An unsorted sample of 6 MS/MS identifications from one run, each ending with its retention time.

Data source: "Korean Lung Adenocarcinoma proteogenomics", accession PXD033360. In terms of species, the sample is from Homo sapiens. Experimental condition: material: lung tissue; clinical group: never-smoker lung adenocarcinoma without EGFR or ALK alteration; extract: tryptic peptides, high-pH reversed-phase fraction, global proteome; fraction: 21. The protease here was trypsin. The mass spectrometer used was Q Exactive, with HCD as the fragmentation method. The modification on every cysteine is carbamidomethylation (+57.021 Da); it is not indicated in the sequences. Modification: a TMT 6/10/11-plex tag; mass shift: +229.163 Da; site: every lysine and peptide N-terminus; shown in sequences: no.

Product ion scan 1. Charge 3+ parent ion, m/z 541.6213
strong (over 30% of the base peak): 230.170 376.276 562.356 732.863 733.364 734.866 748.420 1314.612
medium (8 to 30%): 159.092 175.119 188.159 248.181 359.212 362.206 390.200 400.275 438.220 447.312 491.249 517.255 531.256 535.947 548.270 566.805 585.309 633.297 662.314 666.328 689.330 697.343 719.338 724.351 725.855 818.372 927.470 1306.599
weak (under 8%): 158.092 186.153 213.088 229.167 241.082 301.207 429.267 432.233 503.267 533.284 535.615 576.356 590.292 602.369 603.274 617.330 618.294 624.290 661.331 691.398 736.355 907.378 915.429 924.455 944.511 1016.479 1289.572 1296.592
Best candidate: CTGNGRGEWK [0.99]
Peak labels: tag ion = 230.170 | y1 = 376.276 | y2 = 562.356 | y4 = 748.420 | b8++ = 531.256 | imm W = 159.092 | b1 = 390.200 | b6++ = 438.220 | b5 = 719.338 | b3 = 548.270 | precursor-NH3+++ = 535.947 | b4 = 662.314 | a1 = 362.206 | b2 = 491.249 | y8++ = 566.805 | precursor-H2O+++ = 535.615 | y9++ = 617.330 | b7-NH3 = 915.429 | y3 = 691.398 | y6-NH3 = 944.511 | b9++ = 624.290
Recorded at 89.4 min

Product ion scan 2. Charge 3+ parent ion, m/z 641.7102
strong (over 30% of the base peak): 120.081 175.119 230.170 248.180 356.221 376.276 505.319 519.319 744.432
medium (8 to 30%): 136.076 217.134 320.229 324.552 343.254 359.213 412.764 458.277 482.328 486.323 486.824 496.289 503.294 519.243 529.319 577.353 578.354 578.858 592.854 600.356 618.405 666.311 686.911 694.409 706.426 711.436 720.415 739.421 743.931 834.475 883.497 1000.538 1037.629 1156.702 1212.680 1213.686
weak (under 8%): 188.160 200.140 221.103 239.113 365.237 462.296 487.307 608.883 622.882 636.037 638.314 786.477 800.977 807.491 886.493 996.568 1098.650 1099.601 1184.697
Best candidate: IRPDIVNFVHTNLR [0.99]
Peak labels: b4++ = 356.221 | tag ion = 230.170 | imm F = 120.081 | b7++ = 519.319 | y1 = 175.119 | b8++ = 592.854 | b4-NH3 = 694.409 | y4 = 503.294 | b4 = 711.436 | b1 = 343.254 | y6 = 739.421 | b7 = 1037.629 | y10 isotope = 1213.686 | y8 = 1000.538 | b5++ = 412.764 | y10 = 1212.680 | b2-NH3 = 482.328 | a8 = 1156.702 | y9 = 1099.601 | b5-NH3 = 807.491 | b6++ = 462.296 | precursor-NH3+++ = 636.037 | y7 = 886.493 | b8 = 1184.697
Recorded at 144.5 min

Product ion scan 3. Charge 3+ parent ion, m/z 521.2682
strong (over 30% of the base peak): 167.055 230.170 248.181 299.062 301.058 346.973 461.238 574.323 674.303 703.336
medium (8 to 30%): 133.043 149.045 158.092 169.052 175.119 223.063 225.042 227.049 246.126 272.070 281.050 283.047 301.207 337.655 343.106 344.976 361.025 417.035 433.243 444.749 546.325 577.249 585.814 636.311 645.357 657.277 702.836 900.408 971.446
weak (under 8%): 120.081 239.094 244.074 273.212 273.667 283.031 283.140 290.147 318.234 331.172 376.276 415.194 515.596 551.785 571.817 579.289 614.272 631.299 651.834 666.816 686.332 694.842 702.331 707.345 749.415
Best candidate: ACIASRPGQCGR [0.99]
Peak labels: y6 = 674.303 | b2 = 461.238 | tag ion = 230.170 | b3 = 574.323 | y1 = 175.119 | y8-NH3 = 900.408 | b4 = 645.357 | y9-NH3 = 971.446 | y1-NH3 = 158.092 | b6++ = 444.749 | b1 = 301.207 | y5 = 577.249 | a2 = 433.243 | imm C(cam) = 133.043 | y6++ = 337.655 | b9++ = 585.814 | a3 = 546.325 | y6-NH3 = 657.277 | internal PGQ = 283.140 | a1 = 273.212 | precursor-NH3+++ = 515.596 | y11++ = 631.299
Recorded at 77.1 min

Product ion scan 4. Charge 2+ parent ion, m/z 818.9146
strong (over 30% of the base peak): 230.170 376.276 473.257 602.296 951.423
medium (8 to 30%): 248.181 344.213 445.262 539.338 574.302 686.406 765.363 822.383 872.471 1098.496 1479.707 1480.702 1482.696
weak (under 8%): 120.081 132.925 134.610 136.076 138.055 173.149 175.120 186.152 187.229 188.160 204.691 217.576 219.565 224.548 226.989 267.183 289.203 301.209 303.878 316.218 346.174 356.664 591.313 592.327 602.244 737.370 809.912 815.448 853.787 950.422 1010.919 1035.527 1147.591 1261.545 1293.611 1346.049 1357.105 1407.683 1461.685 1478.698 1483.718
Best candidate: NEEYGEFYK [0.99]
Peak labels: tag ion = 230.170 | y1 = 376.276 | b6 = 951.423 | b3 = 602.296 | b2 = 473.257 | y3 = 686.406 | y5 = 872.471 | b4 = 765.363 | b1 = 344.213 | a3 = 574.302 | y2 = 539.338 | b7 = 1098.496 | b5 = 822.383 | a2 = 445.262 | b8 = 1261.545 | y6 = 1035.527 | a1 = 316.218 | y8 = 1293.611 | a4 = 737.370 | precursor-H2O++ = 809.912 | imm Y = 136.076 | y4 = 815.448 | imm F = 120.081
Recorded at 131.6 min

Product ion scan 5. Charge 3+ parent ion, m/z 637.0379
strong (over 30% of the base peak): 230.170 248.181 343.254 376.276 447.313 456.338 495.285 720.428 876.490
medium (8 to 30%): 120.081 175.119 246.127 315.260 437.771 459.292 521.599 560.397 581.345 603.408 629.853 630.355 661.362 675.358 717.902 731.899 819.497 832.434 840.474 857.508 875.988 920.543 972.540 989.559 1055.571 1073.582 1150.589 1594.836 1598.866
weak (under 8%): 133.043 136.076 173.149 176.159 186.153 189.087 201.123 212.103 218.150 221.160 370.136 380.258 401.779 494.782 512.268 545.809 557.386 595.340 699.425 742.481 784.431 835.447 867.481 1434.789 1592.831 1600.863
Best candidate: LLFRDDTVCLAK [0.99]
Peak labels: tag ion = 230.170 | b6++ = 495.285 | y2 = 447.313 | y1 = 376.276 | y4 = 720.428 | b1 = 343.254 | b2 = 456.338 | y3 = 560.397 | b5++ = 437.771 | imm F = 120.081 | y6 = 920.543 | b9++ = 675.358 | b6-NH3 = 972.540 | b10++ = 731.899 | b7-NH3 = 1073.582 | b3 = 603.408 | a1 = 315.260 | b5-NH3 = 857.508 | y5 = 819.497 | b6 = 989.559 | y8 = 1150.589 | b7++ = 545.809 | b4++ = 380.258 | internal TV = 201.123 | b8++ = 595.340 | b4-NH3 = 742.481 | imm C(cam) = 133.043
Recorded at 152.9 min

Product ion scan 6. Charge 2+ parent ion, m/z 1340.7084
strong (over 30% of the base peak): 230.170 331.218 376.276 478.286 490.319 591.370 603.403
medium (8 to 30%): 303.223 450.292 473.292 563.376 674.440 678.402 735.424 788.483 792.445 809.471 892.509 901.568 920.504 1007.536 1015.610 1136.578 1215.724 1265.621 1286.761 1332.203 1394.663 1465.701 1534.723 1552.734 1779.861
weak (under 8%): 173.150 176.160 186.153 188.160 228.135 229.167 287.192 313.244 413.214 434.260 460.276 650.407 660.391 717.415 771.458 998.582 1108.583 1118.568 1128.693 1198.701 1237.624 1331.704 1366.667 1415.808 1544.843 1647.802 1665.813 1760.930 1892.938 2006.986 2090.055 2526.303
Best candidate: TFLSGGQSEEEASINLNAINK [0.99]
Peak labels: tag ion = 230.170 | y2 = 490.319 | b2 = 478.286 | b3 = 591.370 | y1 = 376.276 | b1 = 331.218 | y3 = 603.403 | y4 = 674.440 | y5 = 788.483 | y7 = 1015.610 | b4 = 678.402 | b11 = 1394.663 | b7 = 920.504 | b10 = 1265.621 | b9 = 1136.578 | b12 = 1465.701 | a3 = 563.376 | y6 = 901.568 | b13 = 1552.734 | b6 = 792.445 | a2 = 450.292 | b8 = 1007.536 | precursor-NH3++ = 1332.203 | b5 = 735.424 | a1 = 303.223 | y9 = 1215.724 | b13-H2O = 1534.723 | y10 = 1286.761 | a7 = 892.509 | b15 = 1779.861 | y2-NH3 = 473.292 | y8 = 1128.693 | precursor-H2O++ = 1331.704 | y11 = 1415.808 | b14-H2O = 1647.802 | internal IN = 228.135 | a4 = 650.407 | b2-H2O = 460.276 | a11 = 1366.667 | y7-NH3 = 998.582 | b17 = 2006.986 | y5-NH3 = 771.458 | b14 = 1665.813 | y14 = 1760.930 | a9 = 1108.583 | y12 = 1544.843 | b4-H2O = 660.391 | y18 = 2090.055 | b16 = 1892.938 | a10 = 1237.624 | b5-H2O = 717.415 | internal NLNA = 413.214 | b9-H2O = 1118.568 | y9-NH3 = 1198.701
Recorded at 159.6 min